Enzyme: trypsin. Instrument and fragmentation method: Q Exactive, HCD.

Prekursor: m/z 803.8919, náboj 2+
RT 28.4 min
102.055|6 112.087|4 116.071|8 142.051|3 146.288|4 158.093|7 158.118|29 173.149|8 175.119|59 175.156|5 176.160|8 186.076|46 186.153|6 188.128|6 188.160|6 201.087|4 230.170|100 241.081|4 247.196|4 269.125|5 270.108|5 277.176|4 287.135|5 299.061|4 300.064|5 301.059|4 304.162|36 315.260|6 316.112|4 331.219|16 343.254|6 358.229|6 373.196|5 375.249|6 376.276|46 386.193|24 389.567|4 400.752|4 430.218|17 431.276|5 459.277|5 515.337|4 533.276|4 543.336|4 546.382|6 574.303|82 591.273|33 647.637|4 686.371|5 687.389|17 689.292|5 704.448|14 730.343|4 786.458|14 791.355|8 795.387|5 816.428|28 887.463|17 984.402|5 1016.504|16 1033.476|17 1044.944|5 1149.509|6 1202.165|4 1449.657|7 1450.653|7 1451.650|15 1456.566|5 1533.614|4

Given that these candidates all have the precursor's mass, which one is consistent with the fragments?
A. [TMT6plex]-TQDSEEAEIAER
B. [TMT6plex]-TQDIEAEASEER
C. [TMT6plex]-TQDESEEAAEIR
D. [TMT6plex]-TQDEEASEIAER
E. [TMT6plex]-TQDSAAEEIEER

B, [TMT6plex]-TQDIEAEASEER. Matched b and y ions stand at 6 for A, 12 for B, 5 for C, 6 for D and 6 for E.

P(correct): 0.99
Fragment ions: {"imm(E)": 102.055, "imm(R-NH3)": 112.087, "y1-NH3": 158.093, "y1": 175.119, "internal-EA": 201.087, "intact tag": 230.170, "y2-NH3": 287.135, "y2": 304.162, "b1": 331.219, "a2": 431.276, "b2": 459.277, "b3": 574.303, "y5": 591.273, "b4": 687.389, "y7": 791.355, "parent-NH3²⁺": 795.387, "b5": 816.428, "b6": 887.463, "b7": 1016.504, "y9": 1033.476}